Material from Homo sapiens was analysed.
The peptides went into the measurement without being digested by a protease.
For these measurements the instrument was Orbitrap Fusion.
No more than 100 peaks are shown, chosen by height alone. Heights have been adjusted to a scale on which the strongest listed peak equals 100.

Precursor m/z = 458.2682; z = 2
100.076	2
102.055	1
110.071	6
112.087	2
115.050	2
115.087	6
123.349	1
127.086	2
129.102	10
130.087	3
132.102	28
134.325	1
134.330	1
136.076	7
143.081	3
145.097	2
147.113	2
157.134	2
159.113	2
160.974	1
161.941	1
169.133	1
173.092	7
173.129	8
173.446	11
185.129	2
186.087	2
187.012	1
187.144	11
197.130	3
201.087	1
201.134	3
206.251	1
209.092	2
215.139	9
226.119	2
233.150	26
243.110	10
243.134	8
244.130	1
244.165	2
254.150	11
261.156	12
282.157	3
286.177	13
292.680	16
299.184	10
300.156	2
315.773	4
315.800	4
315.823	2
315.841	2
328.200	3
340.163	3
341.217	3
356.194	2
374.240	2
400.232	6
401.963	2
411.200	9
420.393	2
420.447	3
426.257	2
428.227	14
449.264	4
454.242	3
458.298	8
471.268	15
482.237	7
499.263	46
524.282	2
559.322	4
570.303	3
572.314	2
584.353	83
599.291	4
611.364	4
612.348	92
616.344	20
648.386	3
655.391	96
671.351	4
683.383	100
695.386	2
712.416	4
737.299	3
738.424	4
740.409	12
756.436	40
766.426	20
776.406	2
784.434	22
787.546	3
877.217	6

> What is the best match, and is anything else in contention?
AAREALATL - very high

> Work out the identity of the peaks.
102.055 E immonium
112.087 R-NH3 immonium
115.087 a2
132.102 y1
143.081 b2
145.097 internal AT-CO
157.134 internal AL-CO
173.092 internal AT
185.129 internal AL
201.087 internal EA
215.139 y2-H2O
233.150 y2
282.157 b3-NH3
286.177 y3-H2O
299.184 b3
400.232 a4
411.200 b4-NH3
428.227 b4
449.264 parent-H2O 2+
471.268 a5
482.237 b5-NH3
499.263 b5
584.353 a6
612.348 b6
655.391 a7
683.383 b7
756.436 a8
766.426 b8-H2O
784.434 b8

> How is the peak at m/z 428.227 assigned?
What appears at m/z 428.227 is b4, namely the first 4 residues (AARE), charge 1+.

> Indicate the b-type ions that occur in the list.
b2, b3, b4, b5, b6, b7 and b8.

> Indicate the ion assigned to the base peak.
That peak, m/z 683.383, is b7: the first 7 residues (AAREALA), charge 1+.